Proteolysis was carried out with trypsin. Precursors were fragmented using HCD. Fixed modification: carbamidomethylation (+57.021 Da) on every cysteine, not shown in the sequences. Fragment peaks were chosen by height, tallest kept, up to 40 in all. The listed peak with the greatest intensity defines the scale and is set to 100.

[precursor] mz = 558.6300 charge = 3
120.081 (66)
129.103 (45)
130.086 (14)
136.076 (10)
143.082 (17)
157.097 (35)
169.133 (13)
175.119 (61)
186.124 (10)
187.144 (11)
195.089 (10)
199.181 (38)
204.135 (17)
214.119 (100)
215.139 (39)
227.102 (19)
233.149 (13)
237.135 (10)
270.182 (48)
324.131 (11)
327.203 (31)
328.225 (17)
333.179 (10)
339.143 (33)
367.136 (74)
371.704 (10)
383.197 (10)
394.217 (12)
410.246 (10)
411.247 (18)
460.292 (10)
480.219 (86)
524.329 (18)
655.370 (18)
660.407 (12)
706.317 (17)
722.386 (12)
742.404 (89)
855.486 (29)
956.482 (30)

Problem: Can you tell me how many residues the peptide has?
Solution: Residue count: 14.

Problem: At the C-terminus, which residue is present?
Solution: Arginine (R).

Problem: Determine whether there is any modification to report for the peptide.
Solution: Yes. To report: carbamylation on the N-terminus.

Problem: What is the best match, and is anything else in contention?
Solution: (+43.01)-EGHLPEILSMIHVR
P(correct): 99%
Lower-ranked matches: none close

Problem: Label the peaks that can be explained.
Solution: 175.119 -> y1; 411.247 -> y3; 524.329 -> y4; 655.370 -> y5; 742.404 -> y6; 371.704 -> y6(2+); 855.486 -> y7; 367.136 -> b3; 480.219 -> b4; 706.317 -> b6; 394.217 -> y3-NH3; 339.143 -> a3; 195.089 -> internal GH; 227.102 -> internal PE; 237.135 -> internal HV

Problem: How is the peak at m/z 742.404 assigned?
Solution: m/z 742.404 = y6; the last 6 residues (SMIHVR), charge 1+.

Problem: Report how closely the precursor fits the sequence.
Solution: The computed m/z is 558.6312; the error is therefore -2.2 ppm.